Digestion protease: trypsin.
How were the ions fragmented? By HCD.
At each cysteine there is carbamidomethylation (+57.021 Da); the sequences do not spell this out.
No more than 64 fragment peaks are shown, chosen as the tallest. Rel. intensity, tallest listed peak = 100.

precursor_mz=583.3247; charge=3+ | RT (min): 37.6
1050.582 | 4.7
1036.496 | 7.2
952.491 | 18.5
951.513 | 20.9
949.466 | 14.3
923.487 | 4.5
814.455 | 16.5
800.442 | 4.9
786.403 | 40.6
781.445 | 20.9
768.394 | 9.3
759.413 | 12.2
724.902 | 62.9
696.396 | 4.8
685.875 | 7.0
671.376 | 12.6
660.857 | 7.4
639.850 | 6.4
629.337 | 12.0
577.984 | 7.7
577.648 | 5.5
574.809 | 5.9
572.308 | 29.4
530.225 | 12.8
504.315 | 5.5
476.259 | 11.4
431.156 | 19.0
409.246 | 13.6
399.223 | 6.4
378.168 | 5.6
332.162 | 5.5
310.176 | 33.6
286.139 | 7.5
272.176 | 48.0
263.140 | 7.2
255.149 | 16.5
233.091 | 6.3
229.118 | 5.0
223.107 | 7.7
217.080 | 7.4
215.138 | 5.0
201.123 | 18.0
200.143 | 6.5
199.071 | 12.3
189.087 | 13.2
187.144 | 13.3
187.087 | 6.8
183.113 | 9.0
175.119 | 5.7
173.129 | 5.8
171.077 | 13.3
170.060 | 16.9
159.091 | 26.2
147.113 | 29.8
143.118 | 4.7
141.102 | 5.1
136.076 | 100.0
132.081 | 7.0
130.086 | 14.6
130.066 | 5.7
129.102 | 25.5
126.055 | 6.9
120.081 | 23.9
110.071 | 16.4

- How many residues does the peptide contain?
  15 residues.

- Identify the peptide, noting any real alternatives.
  WIGLDLVHGKPRDNK (99%)

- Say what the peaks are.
  147.11 -> y1; 629.34 -> y5; 814.46 -> y7; 951.51 -> y8; 476.26 -> y8(2+); 1050.58 -> y9; 639.85 -> y11(2+); 696.40 -> y12(2+); 724.90 -> y13(2+); 781.45 -> y14(2+); 129.10 -> y1-H2O; 130.09 -> y1-NH3; 272.18 -> a2; 577.65 -> precursor-NH3(3+); 286.14 -> GLD internal; 399.22 -> IGLD internal; 110.07 -> immonium H; 159.09 -> immonium W; 577.98 -> precursor-NH3(3+)+i

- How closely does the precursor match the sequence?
  Against the calculated m/z of 583.3249, the error is -0.4 ppm.

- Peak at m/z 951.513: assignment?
  The peak at m/z 951.513 is the ion y8, which here means the last 8 residues (HGKPRDNK), charge 1+.

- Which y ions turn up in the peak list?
  y1, y5, y7, y8, y9, y11, y12, y13 and y14.

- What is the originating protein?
  T-complex protein 1 subunit alpha (Tcp1, P11983, Mus musculus), residues 485 to 499.